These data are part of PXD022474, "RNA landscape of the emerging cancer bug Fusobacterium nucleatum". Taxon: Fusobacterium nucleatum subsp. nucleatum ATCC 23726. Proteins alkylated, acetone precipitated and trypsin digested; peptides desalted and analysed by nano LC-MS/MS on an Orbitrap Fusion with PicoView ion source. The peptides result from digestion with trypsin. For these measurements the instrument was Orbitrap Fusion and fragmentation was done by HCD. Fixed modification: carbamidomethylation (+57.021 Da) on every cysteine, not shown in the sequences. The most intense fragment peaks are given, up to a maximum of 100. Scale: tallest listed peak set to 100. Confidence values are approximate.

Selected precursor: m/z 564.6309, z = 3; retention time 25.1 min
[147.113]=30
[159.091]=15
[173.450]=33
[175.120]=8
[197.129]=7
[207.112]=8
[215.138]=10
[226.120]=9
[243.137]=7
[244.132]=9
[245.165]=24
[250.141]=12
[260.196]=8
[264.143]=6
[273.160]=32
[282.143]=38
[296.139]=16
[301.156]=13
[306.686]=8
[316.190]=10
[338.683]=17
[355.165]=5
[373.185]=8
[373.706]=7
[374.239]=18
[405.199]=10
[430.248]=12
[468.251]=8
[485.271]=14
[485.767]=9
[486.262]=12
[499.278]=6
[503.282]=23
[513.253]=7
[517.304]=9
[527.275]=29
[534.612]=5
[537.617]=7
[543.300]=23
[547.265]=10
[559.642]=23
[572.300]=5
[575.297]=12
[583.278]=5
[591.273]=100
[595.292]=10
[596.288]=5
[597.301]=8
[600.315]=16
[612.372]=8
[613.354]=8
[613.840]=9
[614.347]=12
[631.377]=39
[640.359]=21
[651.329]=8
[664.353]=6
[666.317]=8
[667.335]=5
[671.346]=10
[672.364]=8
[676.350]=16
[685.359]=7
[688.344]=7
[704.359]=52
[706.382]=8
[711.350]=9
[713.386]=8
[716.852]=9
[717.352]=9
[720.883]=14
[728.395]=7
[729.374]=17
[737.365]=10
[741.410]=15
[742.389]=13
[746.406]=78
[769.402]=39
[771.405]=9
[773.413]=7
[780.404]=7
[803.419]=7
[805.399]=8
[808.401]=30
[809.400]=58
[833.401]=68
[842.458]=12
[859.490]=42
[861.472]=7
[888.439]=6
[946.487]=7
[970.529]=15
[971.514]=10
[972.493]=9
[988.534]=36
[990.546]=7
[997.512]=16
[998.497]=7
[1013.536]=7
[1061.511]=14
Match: M[+15.9949]RTWIEIDKENLK (0.99)
Modifications: oxidation on M1; Formula: C74H122N20O23S; Calculated monoisotopic mass: 1690.8712 Da; Mass error: -0.2 ppm; Share of listed intensity explained: 55%; Bonds covered: 10 of 12; Precursor neutral mass: 1690.871 Da; Residues whose order the peaks leave open: M1-T3
Peak labels:
147.113  y1
260.196  y2
374.239  y3
503.282  y4
631.377  y5
316.190  y5 2+
746.406  y6
373.706  y6 2+
859.490  y7
430.248  y7 2+
988.534  y8
405.199  b3
591.273  b4
296.139  b4 2+
704.359  b5
833.401  b6
946.487  b7
1061.511  b8
716.852  b11 2+
485.271  y4-H2O
486.262  y4-NH3
243.137  y4-H2O 2+
614.347  y5-NH3
728.395  y6-H2O
729.374  y6-NH3
842.458  y7-NH3
970.529  y8-H2O
971.514  y8-NH3
485.767  y8-H2O 2+
527.275  b4-CH4SO
640.359  b5-CH4SO
769.402  b6-CH4SO
997.512  b8-CH4SO
805.399  a6
543.300  prec-CH4SO 3+
244.132  int. DK
159.091  W immonium
717.352  b11 2+ iso1